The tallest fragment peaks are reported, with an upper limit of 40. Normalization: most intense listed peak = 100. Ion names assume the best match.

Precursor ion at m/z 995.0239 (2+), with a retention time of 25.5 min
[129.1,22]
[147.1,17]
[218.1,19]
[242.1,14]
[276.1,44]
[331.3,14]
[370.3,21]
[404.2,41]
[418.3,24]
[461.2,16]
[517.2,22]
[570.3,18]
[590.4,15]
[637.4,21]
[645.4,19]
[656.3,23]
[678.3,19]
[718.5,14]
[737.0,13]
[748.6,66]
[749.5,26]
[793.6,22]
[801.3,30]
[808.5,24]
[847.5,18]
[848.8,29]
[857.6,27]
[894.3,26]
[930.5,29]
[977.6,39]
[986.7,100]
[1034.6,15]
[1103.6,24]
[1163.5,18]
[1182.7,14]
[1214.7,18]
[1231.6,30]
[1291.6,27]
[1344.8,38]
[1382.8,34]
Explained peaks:
147.1,y1 +K
461.2,y4 +SNL
590.4,y5 +E
718.5,y6 +K
847.5,y7 +E
1103.6,y9 +QQ
1231.6,y10 +Q
1344.8,y11 +L
737.0,y12++ +Q
793.6,y13++ +L
857.6,y14++ +Q
276.1,b2 +FQ
404.2,b3 +Q
517.2,b4 +L
645.4,b5 +Q
808.5,b13++
129.1,y1-H2O
242.1,y2-H2O
1214.7,y10-NH3
1382.8,b11-NH3
Peptide call: FQQLQLQQQEKESNLK (high, 99%)
PTMs: none
Chemical formula: C86H141N25O29
Matched intensity: 45%
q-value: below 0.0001
Protein: Microtubule-actin cross-linking factor 1, isoforms 1/2/3/4 (Macf1, Q9QXZ0)
Residues: 4164-4179
Residues the ladder does not order: F1-Q2, N14-L15

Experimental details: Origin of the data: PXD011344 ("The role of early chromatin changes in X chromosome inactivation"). The origin of the sample is Mus musculus. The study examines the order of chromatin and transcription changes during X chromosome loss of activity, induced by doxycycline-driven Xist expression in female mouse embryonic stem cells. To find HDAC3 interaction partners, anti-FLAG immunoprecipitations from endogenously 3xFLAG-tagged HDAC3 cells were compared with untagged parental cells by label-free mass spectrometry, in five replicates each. Sample details: strain: TX1072 female embryonic stem cell line or derived clone; material: embryonic stem cell nuclear extract; extract: anti-FLAG immunoprecipitation, on-bead digest. For digestion, trypsin was used. Run on Orbitrap Fusion, fragmented with HCD. Expect fragment mass errors of up to 0.5 m/z.